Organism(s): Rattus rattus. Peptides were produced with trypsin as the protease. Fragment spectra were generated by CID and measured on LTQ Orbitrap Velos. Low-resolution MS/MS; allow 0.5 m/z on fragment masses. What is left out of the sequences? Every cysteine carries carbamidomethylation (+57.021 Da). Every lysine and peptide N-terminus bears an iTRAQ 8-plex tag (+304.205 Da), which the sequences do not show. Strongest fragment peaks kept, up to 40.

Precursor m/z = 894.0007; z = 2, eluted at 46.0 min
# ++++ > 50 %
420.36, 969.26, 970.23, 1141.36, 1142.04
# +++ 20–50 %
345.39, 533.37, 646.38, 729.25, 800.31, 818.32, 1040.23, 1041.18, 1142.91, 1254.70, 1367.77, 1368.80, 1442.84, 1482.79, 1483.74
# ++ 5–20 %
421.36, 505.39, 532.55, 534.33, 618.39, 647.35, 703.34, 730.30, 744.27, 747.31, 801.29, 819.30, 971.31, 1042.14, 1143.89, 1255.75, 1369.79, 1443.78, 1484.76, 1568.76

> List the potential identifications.
DLITAPQGQVDLGR
Reliability: 99%
Next best: n/a

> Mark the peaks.
* 969.26 = y9
* 420.36 = b1
* 970.23 = y9 isotope
* 1141.36 = y11
* 533.37 = b2
* 1367.77 = y13
* 646.38 = b3
* 818.32 = b5
* 1368.80 = y13 isotope
* 1254.70 = y12
* 1040.23 = y10
* 345.39 = y3
* 1442.84 = b11
* 1255.75 = y12 isotope
* 747.31 = b4
* 1443.78 = b11 isotope
* 618.39 = a3
* 819.30 = b5 isotope
* 505.39 = a2
* 421.36 = b1 isotope
* 647.35 = b3 isotope
* 744.27 = y7
* 534.33 = b2 isotope